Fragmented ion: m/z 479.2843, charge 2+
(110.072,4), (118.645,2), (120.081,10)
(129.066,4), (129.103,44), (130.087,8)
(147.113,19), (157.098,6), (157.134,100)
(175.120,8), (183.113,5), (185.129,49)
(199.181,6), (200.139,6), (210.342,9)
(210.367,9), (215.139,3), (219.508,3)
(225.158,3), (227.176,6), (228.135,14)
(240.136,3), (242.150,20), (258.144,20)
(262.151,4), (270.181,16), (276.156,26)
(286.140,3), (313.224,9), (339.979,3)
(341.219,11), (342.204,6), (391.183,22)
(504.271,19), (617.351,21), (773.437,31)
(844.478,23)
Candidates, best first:
  LAGVLLDEK: 99%
Calculated mass: 956.5542 Da | Bonds covered: 8 of 8 | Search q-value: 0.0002 | Protein match: Ancillary SecYEG translocon subunit (H16_A2362, Q0K964) | Location: 132-140 | Species: Cupriavidus necator | Neutral mass: 956.554 Da
Fragment ions:
- a2, 157.134
- b2, 185.129
- y1-H2O, 129.103
- y7, 773.437
- y2, 276.156
- y8, 844.478
- y3, 391.183
- y5, 617.351
- b3, 242.150
- y2-H2O, 258.144
- y1, 147.113
- y4, 504.271
- internal-GVL, 270.181
- internal-AGV, 228.135
- b4, 341.219
- a4, 313.224
- y1-NH3, 130.087
- internal-LL-CO, 199.181
- internal-LLD, 342.204
- internal-GV, 157.098
- internal-LL, 227.176
- internal-AG, 129.066

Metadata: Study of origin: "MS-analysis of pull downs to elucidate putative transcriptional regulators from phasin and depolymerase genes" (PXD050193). Source organism: Cupriavidus necator H16. Digestion: trypsin. Acquired on Q Exactive HF. Note that fragments of known charge are reported as if singly charged.